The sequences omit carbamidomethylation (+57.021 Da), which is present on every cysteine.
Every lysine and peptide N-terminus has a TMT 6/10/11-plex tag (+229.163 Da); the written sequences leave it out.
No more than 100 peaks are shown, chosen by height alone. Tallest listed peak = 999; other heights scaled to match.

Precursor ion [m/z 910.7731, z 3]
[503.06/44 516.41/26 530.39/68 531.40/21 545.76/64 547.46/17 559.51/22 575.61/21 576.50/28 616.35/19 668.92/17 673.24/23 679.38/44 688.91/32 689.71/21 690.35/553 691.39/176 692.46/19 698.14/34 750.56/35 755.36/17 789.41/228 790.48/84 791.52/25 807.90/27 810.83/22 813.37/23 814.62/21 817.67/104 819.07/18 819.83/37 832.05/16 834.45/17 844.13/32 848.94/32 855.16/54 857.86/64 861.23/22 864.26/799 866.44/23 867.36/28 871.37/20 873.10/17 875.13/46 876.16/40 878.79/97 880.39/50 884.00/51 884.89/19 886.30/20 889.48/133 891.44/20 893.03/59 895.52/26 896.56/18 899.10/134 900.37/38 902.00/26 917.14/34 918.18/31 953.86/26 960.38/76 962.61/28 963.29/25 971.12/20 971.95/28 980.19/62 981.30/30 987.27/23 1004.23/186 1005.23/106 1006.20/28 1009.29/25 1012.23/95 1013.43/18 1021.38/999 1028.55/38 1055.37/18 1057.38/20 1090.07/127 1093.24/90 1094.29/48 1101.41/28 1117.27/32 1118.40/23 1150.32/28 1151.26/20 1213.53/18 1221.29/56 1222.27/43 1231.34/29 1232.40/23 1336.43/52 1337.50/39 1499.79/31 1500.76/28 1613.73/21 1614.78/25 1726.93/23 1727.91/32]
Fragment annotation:
690.35  y4
789.41  y5
917.14  y6
1004.23  y7
1117.27  y8
1231.34  y9
980.19  b8
1093.24  b9
1150.32  b10
1221.29  b11
1336.43  b12
864.26  b15^2
1021.38  b18^2
899.10  y6-H2O or b16-NH3^2
1012.23  b18-H2O^2 or b18-NH3^2
691.39  y4+i
790.48  y5+i
981.30  b8+i
1005.23  y7+i
1094.29  b9+i
1118.40  y8+i
1151.26  b10+i
1222.27  b11+i
1232.40  y9+i
1337.50  b12+i
Putative IDs:
1. TGGAYGEDLGADYNLSQVCD(-h2o)GK: good
PTMs: dehydration on D20 | Intensity explained: 61% | Backbone bonds with an ion: 11 of 21 | Species: Homo sapiens | Order not shown by the fragments: T1-D8, C19-K22

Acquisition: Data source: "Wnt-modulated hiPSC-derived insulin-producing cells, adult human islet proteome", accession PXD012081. In terms of species, the sample is from Homo sapiens. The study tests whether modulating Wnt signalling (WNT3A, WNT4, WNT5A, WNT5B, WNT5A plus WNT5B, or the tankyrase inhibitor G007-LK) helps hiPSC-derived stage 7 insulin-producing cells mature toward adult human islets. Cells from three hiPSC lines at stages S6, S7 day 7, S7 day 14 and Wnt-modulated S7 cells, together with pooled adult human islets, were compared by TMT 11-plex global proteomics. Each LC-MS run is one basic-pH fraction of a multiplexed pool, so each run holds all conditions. Conditions of this sample: run type: fraction series; material: hiPSC-derived pancreatic endocrine cells and adult pancreatic islets (mixed in TMT pool); extract: basic pH reversed-phase peptide fraction. Enzyme used for proteolysis: trypsin. Instrument = Orbitrap Fusion; fragmentation = CID. Fragment masses are of low resolution, good to about 0.5 m/z.